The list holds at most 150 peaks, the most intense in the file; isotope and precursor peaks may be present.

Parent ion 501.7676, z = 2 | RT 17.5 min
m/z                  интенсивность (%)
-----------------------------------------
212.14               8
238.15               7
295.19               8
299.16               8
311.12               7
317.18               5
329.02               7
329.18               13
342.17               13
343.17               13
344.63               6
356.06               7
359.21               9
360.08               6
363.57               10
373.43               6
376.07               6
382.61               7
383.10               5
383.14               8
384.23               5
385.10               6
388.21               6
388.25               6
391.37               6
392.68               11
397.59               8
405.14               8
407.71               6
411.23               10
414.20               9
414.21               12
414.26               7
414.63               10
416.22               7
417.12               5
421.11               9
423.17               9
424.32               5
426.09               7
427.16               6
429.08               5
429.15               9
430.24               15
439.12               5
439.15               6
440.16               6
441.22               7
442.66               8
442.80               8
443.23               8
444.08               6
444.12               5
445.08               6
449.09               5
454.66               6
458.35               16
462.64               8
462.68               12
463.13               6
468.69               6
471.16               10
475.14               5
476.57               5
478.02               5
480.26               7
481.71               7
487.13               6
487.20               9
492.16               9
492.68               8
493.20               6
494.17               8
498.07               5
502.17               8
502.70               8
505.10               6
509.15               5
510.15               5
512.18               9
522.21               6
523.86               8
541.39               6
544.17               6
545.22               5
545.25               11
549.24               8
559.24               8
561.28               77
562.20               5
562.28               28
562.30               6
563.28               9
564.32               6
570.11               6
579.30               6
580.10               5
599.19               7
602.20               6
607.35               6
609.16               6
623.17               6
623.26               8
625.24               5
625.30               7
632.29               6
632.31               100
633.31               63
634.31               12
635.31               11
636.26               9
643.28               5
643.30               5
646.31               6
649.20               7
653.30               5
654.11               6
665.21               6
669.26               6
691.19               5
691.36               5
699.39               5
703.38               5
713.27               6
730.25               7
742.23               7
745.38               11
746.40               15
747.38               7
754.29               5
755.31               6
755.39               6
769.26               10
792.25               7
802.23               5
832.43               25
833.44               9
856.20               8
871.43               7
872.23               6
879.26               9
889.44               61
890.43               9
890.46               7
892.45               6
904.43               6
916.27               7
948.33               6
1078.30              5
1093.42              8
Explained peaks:
| m/z | ion |
|---|---|
| 430.24 | y4 |
| 561.28 | y5 |
| 632.31 | y6 |
| 832.43 | y8 |
| 889.44 | y9 |
| 342.17 | y3-NH3 |
| 407.71 | y8-H2O 2+ |
| 871.43 | y9-H2O |
| 329.18 | int GSIA |
| 562.28 | y5 isotope |
| 563.28 | y5 2nd isotope |
| 633.31 | y6 isotope |
| 890.46 | y9 isotope |
Ranked matches:
1. LGSIAMAPSR (0.99)
Modifications: none; Calculated mass: 1001.5328 Da; Error: -12.1 ppm; Bonds covered: 5 of 9; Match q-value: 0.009

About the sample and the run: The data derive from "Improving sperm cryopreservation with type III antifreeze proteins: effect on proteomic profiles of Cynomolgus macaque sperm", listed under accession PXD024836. The sample: organism: Macaca fascicularis; material: sperm. Cleaved with trypsin. The data come from timsTOF Pro.